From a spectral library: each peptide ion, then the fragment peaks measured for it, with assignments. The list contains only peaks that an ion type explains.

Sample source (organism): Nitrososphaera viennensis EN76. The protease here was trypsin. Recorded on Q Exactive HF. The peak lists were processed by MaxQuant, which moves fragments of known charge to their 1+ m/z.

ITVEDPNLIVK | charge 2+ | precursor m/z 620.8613
m/z 86.0967 intensité 100 [immonium L/I]
m/z 129.1021 intensité 9 [y1-18]
m/z 130.0860 intensité 3 [y1-17]
m/z 147.1125 intensité 8 [y1]
m/z 173.1283 intensité 22 [int(TV-28)]
m/z 183.1126 intensité 3 [int(TV-18)]
m/z 187.1438 intensité 34 [a2]
m/z 197.1282 intensité 25 [b2-18]
m/z 201.1231 intensité 20 [int(TV)]
m/z 212.1023 intensité 3 [int(PN)]
m/z 215.1387 intensité 28 [b2]
m/z 229.1180 intensité 10 [int(VE)]
m/z 246.1809 intensité 6 [y2]
m/z 296.1962 intensité 14 [b3-18]
m/z 325.1859 intensité 11 [int(PNL)]
m/z 327.1321 intensité 5 [int(DPN)]
m/z 344.1440 intensité 6 [int(VED)]
m/z 359.2643 intensité 7 [y3]
m/z 438.2700 intensité 10 [int(PNLI)]
m/z 440.2133 intensité 7 [int(DPNL)]
m/z 472.3483 intensité 3 [y4]
m/z 537.3394 intensité 5 [int(PNLIV)]
m/z 683.4434 intensité 65 [y6]
m/z 798.4709 intensité 26 [y7]
m/z 909.5027 intensité 7 [y8-18]
m/z 927.5123 intensité 41 [y8]
m/z 1026.5800 intensité 36 [y9]
m/z 1127.6276 intensité 17 [y10]
Estimated probability: 99%

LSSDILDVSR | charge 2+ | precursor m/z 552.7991
m/z 86.0968 intensité 100 [immonium L/I]
m/z 147.0764 intensité 1 [int(SS-28)]
m/z 157.0609 intensité 2 [int(SS-18)]
m/z 173.1284 intensité 27 [a2]
m/z 175.0712 intensité 2 [int(SS)]
m/z 175.1192 intensité 6 [y1]
m/z 183.1128 intensité 6 [b2-18]
m/z 199.1805 intensité 2 [int(IL-28)]
m/z 201.1233 intensité 25 [b2]
m/z 203.0659 intensité 1 [int(SD)]
m/z 227.1749 intensité 2 [int(IL)]
m/z 229.1188 intensité 2 [int(DI)]
m/z 262.1509 intensité 5 [y2]
m/z 270.1449 intensité 6 [b3-18]
m/z 272.0872 intensité 2 [int(SSD-18)]
m/z 290.0976 intensité 5 [int(SSD)]
m/z 298.1390 intensité 4 [int(SDI-18)]
m/z 316.1501 intensité 2 [int(SDI)]
m/z 361.2185 intensité 18 [y3]
m/z 375.1871 intensité 2 [a4]
m/z 385.1721 intensité 4 [b4-18]
m/z 403.1814 intensité 13 [b4]
m/z 443.7350 intensité 2 [y8-18^2]
m/z 476.2458 intensité 25 [y4]
m/z 488.2711 intensité 3 [a5]
m/z 516.2659 intensité 2 [b5]
m/z 589.3294 intensité 47 [y5]
m/z 702.4136 intensité 28 [y6]
m/z 817.4404 intensité 16 [y7]
m/z 886.4596 intensité 2 [y8-18]
m/z 904.4716 intensité 60 [y8]
m/z 973.4883 intensité 2 [y9-18]
m/z 991.5043 intensité 45 [y9]
Estimated probability: 99%

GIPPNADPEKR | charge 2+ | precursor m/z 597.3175
m/z 84.0810 intensité 2 [immonium K-17]
m/z 86.0968 intensité 2 [immonium L/I]
m/z 143.1176 intensité 3 [a2]
m/z 171.1127 intensité 1 [b2]
m/z 175.1186 intensité 4 [y1]
m/z 303.2136 intensité 5 [y2]
m/z 398.1665 intensité 2 [int(PNAD)]
m/z 415.2094 intensité 1 [y7^2]
m/z 495.2183 intensité 9 [int(PPNAD)]
m/z 503.2568 intensité 1 [y9-18^2]
m/z 529.3083 intensité 12 [y4]
m/z 829.4129 intensité 2 [y7]
m/z 926.4672 intensité 25 [y8]
m/z 1023.5202 intensité 100 [y9]
Estimated probability: 99%

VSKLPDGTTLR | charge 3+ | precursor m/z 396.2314
m/z 84.0811 intensité 15 [immonium K-17]
m/z 86.0968 intensité 69 [immonium L/I]
m/z 158.0921 intensité 3 [y1-17]
m/z 159.1127 intensité 5 [a2]
m/z 175.1190 intensité 23 [y1]
m/z 198.1235 intensité 4 [int(SK-18)]
m/z 216.1341 intensité 32 [int(SK)]
m/z 288.2026 intensité 7 [y2]
m/z 311.2073 intensité 21 [int(SKL-18)]
m/z 329.2178 intensité 26 [int(SKL)]
m/z 389.2502 intensité 12 [y3]
m/z 436.7447 intensité 3 [y8^2]
m/z 490.2966 intensité 3 [y4]
m/z 529.3078 intensité 5 [y5-18]
m/z 544.3080 intensité 5 [y10^2]
m/z 547.3201 intensité 27 [y5]
m/z 662.3520 intensité 15 [y6]
m/z 741.3880 intensité 15 [y7-18]
m/z 759.3984 intensité 100 [y7]
m/z 872.4825 intensité 16 [y8]
Estimated probability: 99%

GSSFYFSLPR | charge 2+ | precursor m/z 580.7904
m/z 86.0969 intensité 9 [immonium L/I]
m/z 112.0871 intensité 2 [immonium R-17]
m/z 117.0660 intensité 5 [a2]
m/z 120.0809 intensité 40 [immonium F]
m/z 127.0503 intensité 1 [b2-18]
m/z 136.0756 intensité 17 [immonium Y]
m/z 145.0606 intensité 7 [b2]
m/z 175.1189 intensité 6 [y1]
m/z 207.1128 intensité 20 [int(SF-28)]
m/z 214.0821 intensité 23 [b3-18]
m/z 232.0928 intensité 4 [b3]
m/z 235.1076 intensité 9 [int(SF)]
m/z 255.1449 intensité 15 [y2-17]
m/z 272.1714 intensité 19 [y2]
m/z 283.1435 intensité 15 [int(FY-28)]
m/z 311.1389 intensité 9 [int(FY)]
m/z 361.1501 intensité 7 [b4-18]
m/z 368.2298 intensité 2 [y3-17]
m/z 380.1600 intensité 10 [int(SFY-18)]
m/z 385.2560 intensité 10 [y3]
m/z 398.1702 intensité 3 [int(SFY)]
m/z 472.2872 intensité 45 [y4]
m/z 499.7569 intensité 2 [y8-18^2]
m/z 514.2292 intensité 2 [a5]
m/z 542.2252 intensité 1 [b5]
m/z 601.3448 intensité 2 [y5-18]
m/z 619.3557 intensité 99 [y5]
m/z 764.4037 intensité 2 [y6-18]
m/z 782.4188 intensité 100 [y6]
m/z 929.4881 intensité 22 [y7]
m/z 1016.5182 intensité 11 [y8]
Estimated probability: 99%